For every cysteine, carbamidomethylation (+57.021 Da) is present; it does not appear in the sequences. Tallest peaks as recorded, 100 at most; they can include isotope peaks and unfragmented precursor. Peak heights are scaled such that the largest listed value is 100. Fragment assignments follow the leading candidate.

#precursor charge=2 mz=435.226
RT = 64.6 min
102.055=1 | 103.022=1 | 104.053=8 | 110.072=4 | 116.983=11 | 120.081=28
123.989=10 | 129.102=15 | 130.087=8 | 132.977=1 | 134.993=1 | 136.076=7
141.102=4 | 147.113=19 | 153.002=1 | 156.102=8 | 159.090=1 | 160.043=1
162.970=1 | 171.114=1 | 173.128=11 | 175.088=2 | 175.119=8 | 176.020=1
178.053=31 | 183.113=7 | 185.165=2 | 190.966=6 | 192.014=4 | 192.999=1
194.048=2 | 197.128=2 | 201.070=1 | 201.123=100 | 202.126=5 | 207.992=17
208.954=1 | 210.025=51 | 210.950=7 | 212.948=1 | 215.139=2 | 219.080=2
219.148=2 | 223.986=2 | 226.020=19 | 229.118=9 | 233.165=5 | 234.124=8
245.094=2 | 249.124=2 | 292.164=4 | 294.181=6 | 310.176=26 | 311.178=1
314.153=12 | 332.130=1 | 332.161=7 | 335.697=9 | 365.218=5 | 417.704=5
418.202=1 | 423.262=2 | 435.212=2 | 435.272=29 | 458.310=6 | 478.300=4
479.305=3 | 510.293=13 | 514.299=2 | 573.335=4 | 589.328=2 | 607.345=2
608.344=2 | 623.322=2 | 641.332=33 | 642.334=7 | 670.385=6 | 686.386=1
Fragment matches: 147.113: y1; 310.176: y2; 423.262: y3; 510.293: y4; 641.332: y5; 229.118: b2; 129.102: y1-H2O; 130.087: y1-NH3; 292.164: y2-H2O; 623.322: y5-H2O; 201.123: a2; 332.161: a3; 104.053: imm(M); 136.076: imm(Y); 202.126: a2 13C; 311.178: y2 13C; 642.334: y5 13C
Best hit: DIMSIYK (almost certain, 99%)
Mods: none | Molecular formula: C39H64N8O12S | Monoisotopic mass: 868.4364 Da | Intensity explained: 41% | Cleavages seen: 5 of 6 | Protein: Ubiquitin-conjugating enzyme E2 Z (UBE2Z, Q9H832) | Location: 107-113 | Protein's organism: Homo sapiens | Residues whose order the peaks leave open: D1-I2

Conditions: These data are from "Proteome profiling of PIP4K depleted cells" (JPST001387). The sample comes from Homo sapiens. The sample: strain: U2OS; material: cells. The peptides result from digestion with trypsin. Mass spectrometer: Q Exactive.